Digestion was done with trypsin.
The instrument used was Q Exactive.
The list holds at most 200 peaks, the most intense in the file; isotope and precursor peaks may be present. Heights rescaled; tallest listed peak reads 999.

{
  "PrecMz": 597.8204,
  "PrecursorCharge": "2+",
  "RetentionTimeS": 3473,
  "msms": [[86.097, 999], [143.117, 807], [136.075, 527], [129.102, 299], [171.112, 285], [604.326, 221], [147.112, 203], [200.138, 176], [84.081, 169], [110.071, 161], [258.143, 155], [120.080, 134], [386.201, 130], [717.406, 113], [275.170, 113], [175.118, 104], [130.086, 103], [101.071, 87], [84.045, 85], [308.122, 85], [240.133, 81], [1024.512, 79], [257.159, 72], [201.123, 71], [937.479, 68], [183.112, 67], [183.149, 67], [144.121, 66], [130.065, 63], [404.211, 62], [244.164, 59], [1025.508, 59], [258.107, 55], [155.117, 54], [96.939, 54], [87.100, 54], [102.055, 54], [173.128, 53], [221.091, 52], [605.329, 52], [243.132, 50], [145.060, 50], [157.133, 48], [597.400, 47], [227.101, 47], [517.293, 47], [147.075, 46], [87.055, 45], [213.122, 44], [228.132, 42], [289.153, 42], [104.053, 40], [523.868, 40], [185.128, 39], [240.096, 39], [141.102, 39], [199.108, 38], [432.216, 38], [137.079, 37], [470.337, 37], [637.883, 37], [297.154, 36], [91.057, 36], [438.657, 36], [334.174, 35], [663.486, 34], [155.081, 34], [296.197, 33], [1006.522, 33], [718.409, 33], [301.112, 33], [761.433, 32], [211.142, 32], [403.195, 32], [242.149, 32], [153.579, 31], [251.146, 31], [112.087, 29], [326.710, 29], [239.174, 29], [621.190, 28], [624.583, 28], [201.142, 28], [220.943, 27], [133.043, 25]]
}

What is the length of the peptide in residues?
Peptide length = 11 residues.

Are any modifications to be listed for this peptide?
No, none to report.

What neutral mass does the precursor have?
The neutral mass is 1193.626 Da, from (m/z − 1.00728) × 2.

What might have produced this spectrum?
GLSGYLSLEQK
Probability: 99%

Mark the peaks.
* 84.045 = immonium E-H2O
* 84.081 = immonium K-NH3
* 86.097 = immonium L/I
* 87.100 = immonium L/I+i
* 101.071 = immonium Q
* 102.055 = immonium E
* 129.102 = y1-H2O
* 130.086 = y1-NH3
* 136.075 = immonium Y
* 137.079 = immonium Y+i
* 143.117 = a2
* 144.121 = a2+i
* 145.060 = internal SG
* 147.112 = y1
* 171.112 = b2
* 173.128 = internal LS-CO
* 183.112 = internal LS-H2O
* 201.123 = internal LS
* 221.091 = internal GY
* 240.096 = internal EQ-H2O
* 240.133 = b3-H2O
* 243.132 = internal LE
* 257.159 = y2-H2O
* 258.107 = internal EQ
* 258.143 = b3
* 275.170 = y2
* 297.154 = b4-H2O
* 308.122 = internal SGY
* 334.174 = internal GYL
* 386.201 = y3-H2O
* 404.211 = y3
* 517.293 = y4
* 604.326 = y5
* 605.329 = y5+i
* 717.406 = y6
* 718.409 = y6+i
* 1006.522 = y9-H2O
* 1024.512 = y9
* 1025.508 = y9+i

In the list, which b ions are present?
b2 and b3.

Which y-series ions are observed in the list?
y1, y2, y3, y4, y5, y6 and y9.